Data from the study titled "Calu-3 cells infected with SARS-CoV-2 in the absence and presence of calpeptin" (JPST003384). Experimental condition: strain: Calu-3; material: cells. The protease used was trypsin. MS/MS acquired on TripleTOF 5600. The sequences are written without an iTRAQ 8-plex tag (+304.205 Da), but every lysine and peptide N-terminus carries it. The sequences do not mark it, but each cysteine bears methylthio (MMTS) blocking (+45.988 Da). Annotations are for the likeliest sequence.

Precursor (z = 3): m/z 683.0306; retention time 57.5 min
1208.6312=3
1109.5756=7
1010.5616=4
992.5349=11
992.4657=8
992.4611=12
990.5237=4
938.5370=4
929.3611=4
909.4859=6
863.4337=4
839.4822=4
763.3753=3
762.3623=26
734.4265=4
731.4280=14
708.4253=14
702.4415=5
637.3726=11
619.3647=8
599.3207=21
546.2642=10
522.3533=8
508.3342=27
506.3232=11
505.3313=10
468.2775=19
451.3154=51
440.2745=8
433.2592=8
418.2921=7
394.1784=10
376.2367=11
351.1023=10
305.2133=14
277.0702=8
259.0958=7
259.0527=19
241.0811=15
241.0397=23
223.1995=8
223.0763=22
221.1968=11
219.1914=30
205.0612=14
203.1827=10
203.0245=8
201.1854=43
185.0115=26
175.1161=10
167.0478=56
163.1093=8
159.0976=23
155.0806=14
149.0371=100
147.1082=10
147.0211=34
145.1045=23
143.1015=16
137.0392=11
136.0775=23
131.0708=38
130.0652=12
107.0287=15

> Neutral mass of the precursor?
The value is 2046.070 Da, the product of (m/z − 1.00728) and 3.

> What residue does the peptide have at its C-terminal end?
Lysine, i.e. K.

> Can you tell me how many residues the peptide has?
Residues: 12.

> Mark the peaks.
y1 = 451.3154, y2 = 508.3342, imm. Y = 136.0775, b2 = 599.3207, b1 = 468.2775, intact tag = 305.2133, y4 = 708.4253, y3 = 637.3726, y3-H2O = 619.3647, b5-H2O = 992.4657, a1 = 440.2745, b6 = 1109.5756, y6 = 938.5370, b7 = 1208.6312

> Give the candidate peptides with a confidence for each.
YMYFTVVMAEGK, 99%

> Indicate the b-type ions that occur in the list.
b1, b2, b6 and b7.

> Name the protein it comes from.
Pleckstrin homology-like domain family A member 1 (PHLDA1, Q8WV24), residues 249 to 260.